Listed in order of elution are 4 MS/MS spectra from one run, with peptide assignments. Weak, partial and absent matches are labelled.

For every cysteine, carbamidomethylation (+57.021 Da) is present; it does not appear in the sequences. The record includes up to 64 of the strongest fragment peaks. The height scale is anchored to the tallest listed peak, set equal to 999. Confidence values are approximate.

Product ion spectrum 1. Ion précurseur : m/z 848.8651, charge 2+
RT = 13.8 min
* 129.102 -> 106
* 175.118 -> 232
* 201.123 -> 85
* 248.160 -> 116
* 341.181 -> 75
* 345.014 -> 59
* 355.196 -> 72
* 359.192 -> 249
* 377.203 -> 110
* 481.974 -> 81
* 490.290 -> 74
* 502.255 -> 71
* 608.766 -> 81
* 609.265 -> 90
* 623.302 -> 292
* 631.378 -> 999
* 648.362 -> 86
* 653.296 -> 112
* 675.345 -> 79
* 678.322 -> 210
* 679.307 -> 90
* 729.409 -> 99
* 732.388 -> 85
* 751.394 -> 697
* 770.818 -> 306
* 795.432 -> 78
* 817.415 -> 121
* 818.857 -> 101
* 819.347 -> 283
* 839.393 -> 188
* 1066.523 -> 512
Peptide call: unidentified
Observed mass: 1695.716 Da

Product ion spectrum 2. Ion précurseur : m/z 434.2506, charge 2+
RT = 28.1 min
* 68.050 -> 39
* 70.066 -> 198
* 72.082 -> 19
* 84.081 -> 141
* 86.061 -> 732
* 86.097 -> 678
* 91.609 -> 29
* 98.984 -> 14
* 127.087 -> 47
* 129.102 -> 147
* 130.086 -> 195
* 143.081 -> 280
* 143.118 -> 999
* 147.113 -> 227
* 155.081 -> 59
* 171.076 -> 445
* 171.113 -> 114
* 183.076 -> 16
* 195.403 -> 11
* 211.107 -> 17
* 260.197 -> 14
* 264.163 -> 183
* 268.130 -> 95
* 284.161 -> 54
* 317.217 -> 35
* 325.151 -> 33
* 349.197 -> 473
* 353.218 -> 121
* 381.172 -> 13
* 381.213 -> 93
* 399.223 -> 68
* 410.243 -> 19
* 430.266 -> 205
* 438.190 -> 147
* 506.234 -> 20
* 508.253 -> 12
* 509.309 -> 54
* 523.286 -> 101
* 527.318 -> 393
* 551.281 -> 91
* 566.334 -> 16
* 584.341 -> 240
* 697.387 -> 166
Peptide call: no peptide assigned
Observed mass: 866.487 Da

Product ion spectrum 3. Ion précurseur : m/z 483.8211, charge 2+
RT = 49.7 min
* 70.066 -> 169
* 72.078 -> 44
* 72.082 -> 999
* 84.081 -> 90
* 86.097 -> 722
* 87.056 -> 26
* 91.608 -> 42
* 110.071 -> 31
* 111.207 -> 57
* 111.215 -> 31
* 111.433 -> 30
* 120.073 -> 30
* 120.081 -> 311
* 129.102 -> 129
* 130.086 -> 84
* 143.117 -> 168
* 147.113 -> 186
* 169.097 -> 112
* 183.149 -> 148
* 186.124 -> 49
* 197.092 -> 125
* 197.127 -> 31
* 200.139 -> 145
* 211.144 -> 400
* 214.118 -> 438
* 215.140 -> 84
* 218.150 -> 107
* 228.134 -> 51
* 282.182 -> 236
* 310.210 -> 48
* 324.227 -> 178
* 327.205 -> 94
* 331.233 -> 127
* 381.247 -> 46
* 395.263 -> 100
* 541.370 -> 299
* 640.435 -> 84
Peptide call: VNIVPLIAK
Posterior probability: 0.70
Alternative assignments: VNIIPVIAK (0.10); VNIVPILAK (0.10)
Observed mass: 965.628 Da
Fragment annotation for the leading candidate: 147.113 is y1, 218.150 is y2, 331.233 is y3, 541.370 is y5, 640.435 is y6, 214.118 is b2, 327.205 is b3, 129.102 is y1-H2O, 130.086 is y1-NH3, 200.139 is y2-H2O, 197.092 is b2-NH3, 186.124 is a2, 183.149 is internal-PL-CO, 197.127 is internal-VP, 211.144 is internal-PL, 228.134 is internal-NI, 310.210 is internal-IVP, 324.227 is internal-PLI, 395.263 is internal-PLIA, 70.066 is imm P, 72.082 is imm V, 84.081 is imm K-NH3, 86.097 is imm L/I, 87.056 is imm N

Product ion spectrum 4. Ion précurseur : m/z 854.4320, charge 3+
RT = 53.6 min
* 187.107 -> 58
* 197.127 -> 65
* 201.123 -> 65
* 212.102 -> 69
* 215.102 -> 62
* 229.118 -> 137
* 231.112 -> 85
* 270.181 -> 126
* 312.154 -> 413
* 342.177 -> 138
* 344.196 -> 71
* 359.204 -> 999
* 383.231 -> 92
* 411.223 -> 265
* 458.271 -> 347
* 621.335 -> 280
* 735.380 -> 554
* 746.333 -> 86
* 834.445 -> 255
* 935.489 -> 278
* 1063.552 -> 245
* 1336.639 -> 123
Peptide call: none found
Observed mass: 2560.274 Da

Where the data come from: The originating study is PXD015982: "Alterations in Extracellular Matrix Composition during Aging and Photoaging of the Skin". Organism: Homo sapiens. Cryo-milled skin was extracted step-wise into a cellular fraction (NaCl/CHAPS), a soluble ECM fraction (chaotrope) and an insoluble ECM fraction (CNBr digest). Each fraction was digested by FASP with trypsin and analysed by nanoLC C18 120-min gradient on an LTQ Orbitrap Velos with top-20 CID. Recorded for this sample: material: skin, hip; extract: cellular fraction (NaCl/CHAPS). The digesting enzyme was trypsin. MS instrument: LTQ Orbitrap Velos.